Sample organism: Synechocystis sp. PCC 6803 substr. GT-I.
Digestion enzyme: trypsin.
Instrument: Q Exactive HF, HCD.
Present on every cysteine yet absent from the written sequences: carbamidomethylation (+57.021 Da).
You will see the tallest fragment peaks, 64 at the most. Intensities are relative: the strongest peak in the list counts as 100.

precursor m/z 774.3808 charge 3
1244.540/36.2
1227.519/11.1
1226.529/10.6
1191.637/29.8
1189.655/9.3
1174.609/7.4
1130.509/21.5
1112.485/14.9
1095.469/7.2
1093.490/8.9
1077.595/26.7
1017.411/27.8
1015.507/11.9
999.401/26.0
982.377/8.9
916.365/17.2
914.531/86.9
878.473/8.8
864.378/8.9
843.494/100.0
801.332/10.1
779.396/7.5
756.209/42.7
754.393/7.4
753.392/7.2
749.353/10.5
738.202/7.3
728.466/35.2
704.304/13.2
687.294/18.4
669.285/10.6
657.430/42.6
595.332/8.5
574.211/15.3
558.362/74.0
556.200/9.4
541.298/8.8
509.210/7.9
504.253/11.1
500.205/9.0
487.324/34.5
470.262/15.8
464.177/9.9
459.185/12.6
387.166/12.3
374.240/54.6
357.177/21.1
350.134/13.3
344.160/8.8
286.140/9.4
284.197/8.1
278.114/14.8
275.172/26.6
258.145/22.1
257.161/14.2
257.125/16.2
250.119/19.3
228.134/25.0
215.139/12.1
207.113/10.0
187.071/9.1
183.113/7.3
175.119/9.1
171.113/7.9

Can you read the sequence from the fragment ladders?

With m/z 774.3808 and charge 3+, the precursor has a neutral mass of 2320.121 Da.

y ions read from the C-terminal end; the starting point is water plus a proton (19.018):
y2 275.172: +256.154 = tentatively K + Q, order unknown
y3 374.240: +99.068 = V
y4 487.324: +113.084 = L/I
y5 558.362: +71.038 = A
y6 657.430: +99.068 = V
y7 728.466: +71.036 = A
y8 843.494: +115.028 = D
y9 914.531: +71.037 = A
y10 1077.595: +163.064 = Y
y11 1191.637: +114.042 = N
Whole peptide (MH+) minus the last y ion: 1129.49 = an open gap

b ions: N-terminus first, starting mass one proton (1.007):
b(n) 257.125: +256.118 = a gap consistent with Q + Q
b(n) 344.160: +87.035 = S
b(n) 459.185: +115.025 = D
b(n) 574.211: +115.026 = D
b(n) 687.294: +113.083 = L/I
b(n) 801.332: +114.038 = N
b(n) 916.365: +115.033 = D
b(n) 1017.411: +101.046 = T
b(n) 1244.540: +227.129 = tentatively A + R, or L/I + N, or Q + V, order unknown

Joining the ladders at b 1017.411 and y 1191.637: 113.09 = L/I

The steps fix [256.118]SDDLNDTLNYADAVALV[256.154], where a mass stands for residues that they leave open. Read L as L or I.

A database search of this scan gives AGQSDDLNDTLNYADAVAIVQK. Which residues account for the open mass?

256.118: AGQ, 256.117 by calculation
256.154: QK, 256.154 by calculation
Total: 2320.118 Da calculated, 2320.121 Da from the precursor.

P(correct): 99%
Marked peaks:
275.172 y2
374.240 y3
487.324 y4
558.362 y5
657.430 y6
728.466 y7
843.494 y8
914.531 y9
1077.595 y10
1191.637 y11
257.125 b3
344.160 b4
459.185 b5
574.211 b6
687.294 b7
801.332 b8
916.365 b9
1017.411 b10
1244.540 b12
257.161 y2-H2O
258.145 y2-NH3
1174.609 y11-NH3
556.200 b6-H2O
669.285 b7-H2O
999.401 b10-H2O
1112.485 b11-H2O
1226.529 b12-H2O
1227.519 b12-NH3
171.113 int. AV
187.071 int. AD
215.139 int. TL
228.134 int. LN
250.119 int. NY-CO
278.114 int. NY
284.197 int. VAI
286.140 int. DAV
350.134 int. YAD
357.177 int. ADAV
464.177 int. NYAD